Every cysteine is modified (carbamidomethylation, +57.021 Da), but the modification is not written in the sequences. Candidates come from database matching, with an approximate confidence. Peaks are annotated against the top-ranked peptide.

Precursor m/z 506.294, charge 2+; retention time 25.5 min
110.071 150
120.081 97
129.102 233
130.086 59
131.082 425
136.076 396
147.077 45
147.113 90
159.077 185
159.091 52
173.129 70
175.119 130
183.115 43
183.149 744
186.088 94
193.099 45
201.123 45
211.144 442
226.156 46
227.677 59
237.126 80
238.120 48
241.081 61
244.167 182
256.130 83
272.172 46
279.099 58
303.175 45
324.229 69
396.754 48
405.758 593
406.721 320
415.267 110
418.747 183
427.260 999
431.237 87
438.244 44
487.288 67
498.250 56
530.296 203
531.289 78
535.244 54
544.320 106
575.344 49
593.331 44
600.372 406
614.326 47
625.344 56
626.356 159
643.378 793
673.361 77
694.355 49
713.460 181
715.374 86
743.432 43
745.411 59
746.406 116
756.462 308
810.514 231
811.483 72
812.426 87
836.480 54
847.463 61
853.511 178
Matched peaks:
147.113: y1 +K
244.167: y2 +P
415.267: y3 +K(carb)
530.296: y4 +D
643.378: y5 +L
756.462: y6 +I
853.511: y7 +P
427.260: y7^2
159.077: b2 +SA
256.130: b3 +P
129.102: y1-H2O
130.086: y1-NH3
226.156: y2-H2O
626.356: y5-NH3
836.480: y7-NH3
418.747: y7-NH3^2
238.120: b3-H2O
847.463: b8-H2O
131.082: a2
183.149: internal PI-CO
211.144: internal PI
324.229: internal PIL
Candidate sequences:
* SAPILDK(carb)PK [0.90]
Calculated mass: 1010.5760 Da
Backbone bonds with an ion: 7 of 8
From protein: WAS/WASL-interacting protein family member 1 (WIPF1, O43516)
Species: Homo sapiens
Observed mass: 1010.573 Da
Residues the ladder does not order: S1-A2

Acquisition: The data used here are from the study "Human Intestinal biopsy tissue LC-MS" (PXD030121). Sample source (organism): Homo sapiens. Experimental condition: material: colon biopsy tissue; clinical group: severe ulcerative colitis; treatment: none (no infliximab history). Proteolysis was carried out with trypsin. The fragmentation method was HCD, and the measurements were made on Orbitrap Exploris 480.